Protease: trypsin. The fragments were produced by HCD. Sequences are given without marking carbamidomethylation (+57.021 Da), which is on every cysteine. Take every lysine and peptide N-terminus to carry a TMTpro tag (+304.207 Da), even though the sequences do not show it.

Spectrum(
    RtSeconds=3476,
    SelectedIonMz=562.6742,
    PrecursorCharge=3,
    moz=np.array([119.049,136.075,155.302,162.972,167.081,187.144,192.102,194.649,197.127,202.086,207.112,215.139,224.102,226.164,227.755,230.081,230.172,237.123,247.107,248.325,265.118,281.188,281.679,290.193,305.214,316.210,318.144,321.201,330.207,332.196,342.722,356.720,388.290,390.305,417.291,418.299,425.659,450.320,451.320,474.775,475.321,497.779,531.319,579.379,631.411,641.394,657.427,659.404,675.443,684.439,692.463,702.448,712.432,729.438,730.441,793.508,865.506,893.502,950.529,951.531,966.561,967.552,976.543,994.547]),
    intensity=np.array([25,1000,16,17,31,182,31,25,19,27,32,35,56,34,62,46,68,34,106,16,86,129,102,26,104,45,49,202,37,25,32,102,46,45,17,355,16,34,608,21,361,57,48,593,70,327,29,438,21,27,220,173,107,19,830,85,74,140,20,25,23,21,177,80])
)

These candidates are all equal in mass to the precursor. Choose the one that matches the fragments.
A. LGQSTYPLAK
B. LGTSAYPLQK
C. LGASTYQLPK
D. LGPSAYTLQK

Option D: LGPSAYTLQK. Count of matched b and y ions: 4 for A, 8 for B, 4 for C and 12 for D.

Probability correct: 99%
Annotated peaks: 451.32 y1, 226.16 y1++, 579.38 y2, 290.19 y2++, 692.46 y3, 793.51 y4, 418.30 b1, 475.32 b2, 659.40 b4, 730.44 b5, 893.50 b6, 994.55 b7, 281.68 y2-NH3++, 675.44 y3-NH3, 641.39 b4-H2O, 712.43 b5-H2O, 976.54 b7-H2O, 390.31 a1, 631.41 a4, 702.45 a5, 865.51 a6, 966.56 a7, 187.14 int TL-CO, 197.13 int TL-H2O, 215.14 int TL, 237.12 int YT-CO, 247.11 int YT-H2O, 265.12 int YT, 136.08 Imm-Y, 305.21 whole tag